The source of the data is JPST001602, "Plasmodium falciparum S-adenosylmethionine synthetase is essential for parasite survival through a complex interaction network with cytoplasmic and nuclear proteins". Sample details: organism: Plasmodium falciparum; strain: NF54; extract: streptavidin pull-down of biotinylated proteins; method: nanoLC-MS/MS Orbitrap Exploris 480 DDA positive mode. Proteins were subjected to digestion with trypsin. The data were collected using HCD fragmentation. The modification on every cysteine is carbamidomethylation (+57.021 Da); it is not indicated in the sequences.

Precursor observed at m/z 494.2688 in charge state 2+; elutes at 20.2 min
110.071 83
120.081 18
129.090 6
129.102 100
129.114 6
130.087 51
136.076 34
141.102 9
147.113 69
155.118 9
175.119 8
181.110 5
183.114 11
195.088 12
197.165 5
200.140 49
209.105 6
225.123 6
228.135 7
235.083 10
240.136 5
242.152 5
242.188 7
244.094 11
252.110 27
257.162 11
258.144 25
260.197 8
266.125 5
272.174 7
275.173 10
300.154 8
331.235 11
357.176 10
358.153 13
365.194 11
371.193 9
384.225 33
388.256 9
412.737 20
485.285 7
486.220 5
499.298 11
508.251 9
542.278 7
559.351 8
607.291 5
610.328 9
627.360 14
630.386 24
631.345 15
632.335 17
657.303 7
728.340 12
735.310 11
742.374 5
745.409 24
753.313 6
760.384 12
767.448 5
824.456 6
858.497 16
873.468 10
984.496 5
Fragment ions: 147.113 is y1 | 260.197 is y2 | 331.235 is y3 | 559.351 is y5 | 630.386 is y6 | 767.448 is y7 | 384.225 is y7 2+ | 824.456 is y8 | 412.737 is y8 2+ | 358.153 is b3 | 542.278 is b5 | 657.303 is b6 | 728.340 is b7 | 129.102 is y1-H2O | 130.087 is y1-NH3 | 242.188 is y2-H2O | 266.125 is int GHA | 300.154 is int ALD | 371.193 is int ALDA | 110.071 is imm. H | 136.076 is imm. Y
Possible peptides: {"YGHALDALK": "secure"}
Calculated monoisotopic mass: 986.5185 Da | Error: +4.6 ppm | Intensity explained: 52% | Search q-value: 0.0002
Further peaks fit a co-eluting peptide: NINHQLENELQK (3+), giving 228.135 is b2 | 275.173 is y2 | 388.256 is y3 | 631.345 is y5 | 760.384 is y6 | 873.468 is y7